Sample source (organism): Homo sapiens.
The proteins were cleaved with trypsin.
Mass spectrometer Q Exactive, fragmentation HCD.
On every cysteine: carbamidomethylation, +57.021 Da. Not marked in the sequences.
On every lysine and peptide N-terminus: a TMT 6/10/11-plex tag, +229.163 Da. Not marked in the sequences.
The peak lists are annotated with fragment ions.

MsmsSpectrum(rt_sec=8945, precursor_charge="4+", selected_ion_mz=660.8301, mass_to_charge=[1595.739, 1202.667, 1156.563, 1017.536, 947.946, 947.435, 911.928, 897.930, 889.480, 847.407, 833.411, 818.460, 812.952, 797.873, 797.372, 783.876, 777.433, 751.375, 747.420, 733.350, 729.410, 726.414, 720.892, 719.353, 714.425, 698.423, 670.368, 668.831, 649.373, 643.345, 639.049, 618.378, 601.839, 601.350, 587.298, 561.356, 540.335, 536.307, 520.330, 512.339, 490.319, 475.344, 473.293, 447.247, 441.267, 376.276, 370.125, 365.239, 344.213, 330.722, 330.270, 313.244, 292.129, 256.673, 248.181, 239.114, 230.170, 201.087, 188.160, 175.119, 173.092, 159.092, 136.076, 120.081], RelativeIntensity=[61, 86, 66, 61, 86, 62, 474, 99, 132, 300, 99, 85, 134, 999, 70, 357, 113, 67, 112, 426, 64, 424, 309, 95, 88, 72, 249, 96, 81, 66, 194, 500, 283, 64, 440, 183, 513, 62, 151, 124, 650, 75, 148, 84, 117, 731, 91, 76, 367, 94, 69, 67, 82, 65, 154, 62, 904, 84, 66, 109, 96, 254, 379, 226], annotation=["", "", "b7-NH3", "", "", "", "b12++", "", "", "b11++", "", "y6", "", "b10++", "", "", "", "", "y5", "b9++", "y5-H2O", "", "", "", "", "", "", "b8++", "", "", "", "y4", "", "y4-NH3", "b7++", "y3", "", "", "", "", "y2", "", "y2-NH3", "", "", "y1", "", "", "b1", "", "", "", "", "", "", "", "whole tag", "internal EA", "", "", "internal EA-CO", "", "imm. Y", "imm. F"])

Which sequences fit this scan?
NFFTRYDYEEVEAEGANK - near certain
Apparently also in the isolation window: NPVWYQALTHGLNEEQRK, charge 4, m/z 661.11; its peaks: 441.267: b2 | 540.335: b3 | 726.414: b4 | 889.480: b5 | 1017.536: b6 | 1202.667: y8